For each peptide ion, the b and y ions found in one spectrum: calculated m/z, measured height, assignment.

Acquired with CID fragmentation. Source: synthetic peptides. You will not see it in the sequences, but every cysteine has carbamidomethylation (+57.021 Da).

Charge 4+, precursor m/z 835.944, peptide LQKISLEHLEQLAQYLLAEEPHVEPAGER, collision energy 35
pico 242.1499 intens. 3 "b2"
pico 317.1870 intens. 1 "b8^3"
pico 329.6614 intens. 2 "y6^2"
pico 331.1700 intens. 1 "y9^3"
pico 354.8817 intens. 3 "b9^3"
pico 361.1830 intens. 2 "y3"
pico 370.2449 intens. 3 "b3"
pico 374.1842 intens. 3 "y10^3"
pico 379.1956 intens. 2 "y7^2"
pico 397.8959 intens. 4 "b10^3"
pico 406.7475 intens. 3 "b7^2"
pico 417.1984 intens. 2 "y11^3"
pico 432.2201 intens. 3 "y4"
pico 440.5821 intens. 4 "b11^3"
pico 440.8775 intens. 2 "y12^3"
pico 447.7250 intens. 7 "y8^2"
pico 475.2769 intens. 4 "b8^2"
pico 478.2768 intens. 3 "b12^3"
pico 483.3289 intens. 12 "b4"
pico 496.2514 intens. 31 "y9^2"
pico 501.9558 intens. 3 "b13^3"
pico 516.2668 intens. 1 "y14^3"
pico 529.2729 intens. 28 "y5"
pico 531.8190 intens. 6 "b9^2"
pico 544.6420 intens. 5 "b14^3"
pico 560.7727 intens. 6 "y10^2"
pico 570.3610 intens. 5 "b5"
pico 596.3402 intens. 13 "b10^2"
pico 598.9965 intens. 6 "b15^3"
pico 613.3075 intens. 6 "y16^3"
pico 625.2940 intens. 20 "y11^2"
pico 636.6912 intens. 5 "b16^3"
pico 636.9865 intens. 8 "y17^3"
pico 658.3155 intens. 25 "y6"
pico 660.8126 intens. 43 "y12^2"
pico 674.3859 intens. 8 "b17^3"
pico 683.4450 intens. 6 "b6"
pico 716.9116 intens. 23 "b12^2"
pico 717.3546 intens. 100 "y13^2"
pico 741.0791 intens. 13 "b19^3"
pico 752.4301 intens. 56 "b13^2"
pico 757.3839 intens. 30 "y7"
pico 760.3816 intens. 28 "y20^3"
pico 773.8966 intens. 74 "y14^2"
pico 784.0933 intens. 13 "b20^3"
pico 798.0763 intens. 26 "y21^3"
pico 812.4876 intens. 12 "b7"
pico 816.4594 intens. 63 "b14^2"
pico 843.7626 intens. 7 "y22^3"
pico 855.4283 intens. 47 "y15^2"
pico 862.1305 intens. 11 "b22^3"
pico 886.7768 intens. 12 "y23^3"
pico 894.4428 intens. 8 "y8"
pico 895.1533 intens. 15 "b23^3"
pico 897.9911 intens. 26 "b15^2"
pico 919.4576 intens. 49 "y16^2"
pico 924.4715 intens. 26 "y24^3"
pico 938.1675 intens. 17 "b24^3"
pico 949.5466 intens. 14 "b8"
pico 953.4822 intens. 38 "y25^3"
pico 954.9761 intens. 86 "y17^2"
pico 970.5184 intens. 14 "b25^3"
pico 991.4955 intens. 95 "y9"
pico 1011.0751 intens. 54 "b17^2"
pico 1011.5182 intens. 66 "y18^2"
pico 1033.8751 intens. 87 "y27^3"
pico 1046.5938 intens. 30 "b18^2"
pico 1056.2189 intens. 11 "b28^3"
pico 1062.6306 intens. 9 "b9"
pico 1075.5475 intens. 26 "y19^2"
pico 1076.5614 intens. 35 "y28^3"
pico 1111.1150 intens. 22 "b19^2"
pico 1120.5382 intens. 11 "y10"
pico 1140.0687 intens. 17 "y20^2"
pico 1175.6362 intens. 23 "b20^2"
pico 1191.6732 intens. 9 "b10"
pico 1196.6108 intens. 11 "y21^2"
pico 1249.5808 intens. 5 "y11"
pico 1265.1403 intens. 4 "y22^2"
pico 1292.6921 intens. 2 "b22^2"
pico 1319.7318 intens. 1 "b11"
pico 1320.6179 intens. 7 "y12"
pico 1329.6615 intens. 2 "y23^2"
pico 1429.7196 intens. 2 "y25^2"
pico 1433.7019 intens. 2 "y13"
pico 1455.2740 intens. 1 "b25^2"
pico 1503.8529 intens. 2 "b13"

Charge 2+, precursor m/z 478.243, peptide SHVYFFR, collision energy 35
pico 175.1190 intens. 1 "y1"
pico 225.0982 intens. 56 "b2"
pico 322.1874 intens. 3 "y2"
pico 324.1666 intens. 38 "b3"
pico 434.7269 intens. 18 "y6^2"
pico 469.2558 intens. 20 "y3"
pico 487.2299 intens. 2 "b4"
pico 632.3191 intens. 71 "y4"
pico 634.2984 intens. 3 "b5"
pico 731.3875 intens. 100 "y5"
pico 781.3668 intens. 2 "b6"

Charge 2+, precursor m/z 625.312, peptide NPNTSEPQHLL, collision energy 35
pico 212.1030 intens. 4 "b2"
pico 245.1860 intens. 1 "y2"
pico 326.1459 intens. 2 "b3"
pico 382.2449 intens. 7 "y3"
pico 427.1936 intens. 5 "b4"
pico 503.2229 intens. 18 "b9^2"
pico 514.2256 intens. 2 "b5"
pico 519.7643 intens. 6 "y9^2"
pico 559.7649 intens. 42 "b10^2"
pico 568.2908 intens. 33 "y10^2"
pico 607.3562 intens. 100 "y5"
pico 643.2682 intens. 15 "b6"
pico 736.3988 intens. 5 "y6"
pico 823.4308 intens. 18 "y7"
pico 868.3795 intens. 3 "b8"
pico 924.4785 intens. 11 "y8"
pico 1005.4385 intens. 2 "b9"
pico 1038.5215 intens. 4 "y9"

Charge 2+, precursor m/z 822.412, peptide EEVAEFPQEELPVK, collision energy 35
pico 259.0925 intens. 2 "b2"
pico 343.2340 intens. 13 "y3"
pico 358.1609 intens. 4 "b3"
pico 429.1980 intens. 3 "b4"
pico 456.3181 intens. 6 "y4"
pico 470.2609 intens. 2 "y8^2"
pico 543.7951 intens. 2 "y9^2"
pico 558.2406 intens. 12 "b5"
pico 585.3607 intens. 3 "y5"
pico 643.8350 intens. 3 "y11^2"
pico 693.3692 intens. 12 "y12^2"
pico 705.3090 intens. 20 "b6"
pico 714.4033 intens. 3 "y6"
pico 842.4618 intens. 2 "y7"
pico 930.4203 intens. 1 "b8"
pico 939.5146 intens. 100 "y8"
pico 1059.4629 intens. 2 "b9"
pico 1086.5830 intens. 70 "y9"
pico 1188.5055 intens. 4 "b10"
pico 1215.6256 intens. 17 "y10"
pico 1286.6627 intens. 16 "y11"
pico 1301.5896 intens. 14 "b11"
pico 1385.7311 intens. 3 "y12"
pico 1497.7108 intens. 2 "b13"

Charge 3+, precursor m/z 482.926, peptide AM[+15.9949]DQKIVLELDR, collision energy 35
pico 175.1190 intens. 6 "y1"
pico 202.1186 intens. 6 "y3^2"
pico 219.0798 intens. 6 "b2"
pico 266.6399 intens. 3 "y4^2"
pico 290.1459 intens. 12 "y2"
pico 295.6338 intens. 1 "b5^2"
pico 323.1819 intens. 36 "y5^2"
pico 334.1067 intens. 5 "b3"
pico 352.1758 intens. 15 "b6^2"
pico 372.7162 intens. 11 "y6^2"
pico 401.7100 intens. 69 "b7^2"
pico 403.2299 intens. 49 "y3"
pico 429.2582 intens. 2 "y7^2"
pico 458.2520 intens. 41 "b8^2"
pico 462.1653 intens. 39 "b4"
pico 493.3057 intens. 3 "y8^2"
pico 522.7733 intens. 21 "b9^2"
pico 532.2725 intens. 76 "y4"
pico 557.3350 intens. 12 "y9^2"
pico 579.3154 intens. 6 "b10^2"
pico 590.2603 intens. 9 "b5"
pico 614.8484 intens. 74 "y10^2"
pico 636.8289 intens. 4 "b11^2"
pico 645.3566 intens. 100 "y5"
pico 688.3661 intens. 3 "y11^2"
pico 703.3444 intens. 37 "b6"
pico 744.4250 intens. 14 "y6"
pico 802.4128 intens. 33 "b7"
pico 915.4968 intens. 6 "b8"

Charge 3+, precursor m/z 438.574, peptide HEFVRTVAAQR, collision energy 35
pico 175.1190 intens. 2 "y1"
pico 267.1088 intens. 10 "b2"
pico 335.1770 intens. 5 "b5^2"
pico 374.2146 intens. 2 "y3"
pico 385.7008 intens. 1 "b6^2"
pico 401.2381 intens. 2 "y7^2"
pico 414.1772 intens. 1 "b3"
pico 445.2518 intens. 6 "y4"
pico 450.7723 intens. 4 "y8^2"
pico 470.7536 intens. 3 "b8^2"
pico 506.2722 intens. 4 "b9^2"
pico 513.2456 intens. 1 "b4"
pico 524.3065 intens. 77 "y9^2"
pico 544.3202 intens. 2 "y5"
pico 570.3015 intens. 4 "b10^2"
pico 588.8278 intens. 100 "y10^2"
pico 645.3679 intens. 4 "y6"

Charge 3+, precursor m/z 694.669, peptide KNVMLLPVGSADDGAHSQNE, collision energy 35
pico 262.1034 intens. 9 "y2"
pico 342.2136 intens. 1 "b3"
pico 390.1619 intens. 2 "y3"
pico 398.7411 intens. 9 "b7^2"
pico 429.1729 intens. 1 "y8^2"
pico 448.2753 intens. 3 "b8^2"
pico 473.2541 intens. 2 "b4"
pico 477.1940 intens. 11 "y4"
pico 486.6863 intens. 2 "y9^2"
pico 520.3021 intens. 7 "b10^2"
pico 522.2049 intens. 3 "y10^2"
pico 555.8206 intens. 12 "b11^2"
pico 565.7209 intens. 5 "y11^2"
pico 586.3381 intens. 19 "b5"
pico 594.2316 intens. 8 "y12^2"
pico 613.3341 intens. 8 "b12^2"
pico 614.2529 intens. 11 "y5"
pico 643.7658 intens. 3 "y13^2"
pico 670.8476 intens. 12 "b13^2"
pico 685.2900 intens. 8 "y6"
pico 699.4222 intens. 16 "b6"
pico 734.8768 intens. 12 "b15^2"
pico 742.3115 intens. 9 "y7"
pico 748.8342 intens. 14 "y15^2"
pico 796.4750 intens. 1 "b7"
pico 803.4063 intens. 27 "b16^2"
pico 805.3763 intens. 3 "y16^2"
pico 846.9223 intens. 6 "b17^2"
pico 857.3384 intens. 5 "y8"
pico 870.8965 intens. 1 "y17^2"
pico 895.5434 intens. 11 "b8"
pico 910.9516 intens. 100 "b18^2"
pico 920.4307 intens. 3 "y18^2"
pico 952.5648 intens. 4 "b9"
pico 967.9731 intens. 66 "b19^2"
pico 972.3654 intens. 16 "y9"
pico 977.4521 intens. 7 "y19^2"
pico 1039.5969 intens. 2 "b10"
pico 1043.4025 intens. 3 "y10"
pico 1110.6340 intens. 2 "b11"
pico 1130.4344 intens. 2 "y11"
pico 1187.4559 intens. 3 "y12"

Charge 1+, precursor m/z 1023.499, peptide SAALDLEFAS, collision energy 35
pico 458.2245 intens. 2 "b5"
pico 566.2820 intens. 1 "y5"
pico 571.3086 intens. 3 "b6"
pico 681.3090 intens. 1 "y6"
pico 700.3512 intens. 14 "b7"
pico 794.3931 intens. 2 "y7"
pico 847.4196 intens. 39 "b8"
pico 865.4302 intens. 2 "y8"
pico 918.4567 intens. 100 "b9"
pico 936.4673 intens. 2 "y9"

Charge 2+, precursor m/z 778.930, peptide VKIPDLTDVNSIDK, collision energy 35
pico 228.1707 intens. 5 "b2"
pico 341.2547 intens. 15 "b3"
pico 553.3344 intens. 3 "b5"
pico 576.2988 intens. 2 "y5"
pico 608.8064 intens. 7 "y11^2"
pico 665.3484 intens. 24 "y12^2"
pico 666.4185 intens. 3 "b6"
pico 675.3672 intens. 5 "y6"
pico 705.8774 intens. 1 "b13^2"
pico 729.3959 intens. 5 "y13^2"
pico 767.4662 intens. 2 "b7"
pico 790.3941 intens. 2 "y7"
pico 882.4931 intens. 4 "b8"
pico 891.4418 intens. 5 "y8"
pico 981.5615 intens. 1 "b9"
pico 1004.5259 intens. 7 "y9"
pico 1119.5529 intens. 3 "y10"
pico 1216.6056 intens. 100 "y11"
pico 1295.7206 intens. 2 "b12"
pico 1329.6897 intens. 15 "y12"
pico 1410.7474 intens. 3 "b13"

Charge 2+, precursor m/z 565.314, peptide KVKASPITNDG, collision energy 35
pico 191.0663 intens. 2 "y2"
pico 228.1707 intens. 3 "b2"
pico 305.1092 intens. 4 "y3"
pico 356.2656 intens. 4 "b3"
pico 362.7394 intens. 1 "b7^2"
pico 406.1569 intens. 13 "y4"
pico 413.2633 intens. 3 "b8^2"
pico 427.3027 intens. 6 "b4"
pico 470.2847 intens. 17 "b9^2"
pico 501.2667 intens. 2 "y10^2"
pico 514.3348 intens. 20 "b5"
pico 519.2409 intens. 20 "y5"
pico 527.7982 intens. 100 "b10^2"
pico 611.3875 intens. 4 "b6"
pico 616.2937 intens. 21 "y6"
pico 703.3257 intens. 9 "y7"
pico 724.4716 intens. 36 "b7"
pico 774.3629 intens. 6 "y8"
pico 825.5193 intens. 16 "b8"
pico 902.4578 intens. 10 "y9"
pico 939.5622 intens. 2 "b9"
pico 1001.5262 intens. 8 "y10"